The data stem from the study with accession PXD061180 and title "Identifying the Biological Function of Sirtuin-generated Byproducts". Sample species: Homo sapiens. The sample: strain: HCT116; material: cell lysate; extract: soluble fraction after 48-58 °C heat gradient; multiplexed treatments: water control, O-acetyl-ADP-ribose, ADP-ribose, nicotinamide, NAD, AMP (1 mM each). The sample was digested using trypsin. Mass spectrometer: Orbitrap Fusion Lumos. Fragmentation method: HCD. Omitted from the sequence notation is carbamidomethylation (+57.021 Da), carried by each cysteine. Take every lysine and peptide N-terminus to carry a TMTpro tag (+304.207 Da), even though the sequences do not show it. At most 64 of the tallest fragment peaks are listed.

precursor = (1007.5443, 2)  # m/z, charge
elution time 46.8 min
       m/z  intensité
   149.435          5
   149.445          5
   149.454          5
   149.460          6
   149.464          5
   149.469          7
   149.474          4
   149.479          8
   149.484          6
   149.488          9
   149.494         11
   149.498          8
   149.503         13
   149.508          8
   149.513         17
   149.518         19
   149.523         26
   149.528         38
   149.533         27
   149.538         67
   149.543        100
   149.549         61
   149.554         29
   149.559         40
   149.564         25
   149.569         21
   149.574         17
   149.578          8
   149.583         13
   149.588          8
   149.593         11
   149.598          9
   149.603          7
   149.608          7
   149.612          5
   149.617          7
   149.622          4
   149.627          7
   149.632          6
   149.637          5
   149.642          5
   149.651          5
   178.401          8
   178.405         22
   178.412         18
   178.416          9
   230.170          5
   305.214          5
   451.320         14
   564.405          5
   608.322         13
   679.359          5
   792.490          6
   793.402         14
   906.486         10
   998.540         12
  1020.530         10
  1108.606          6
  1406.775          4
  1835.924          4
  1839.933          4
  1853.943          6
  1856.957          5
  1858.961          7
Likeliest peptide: TSDANINW[Oxidation]NNLK
How sure: uncertain, 40%
Could also be: -
Explained peaks: 305.214 (whole tag); 451.320 (y1); 564.405 (y2); 608.322 (b3); 679.359 (b4); 792.490 (y4); 793.402 (b5); 906.486 (b6); 998.540 (precursor-H2O^2); 1020.530 (b7); 1108.606 (y6); 1406.775 (y9)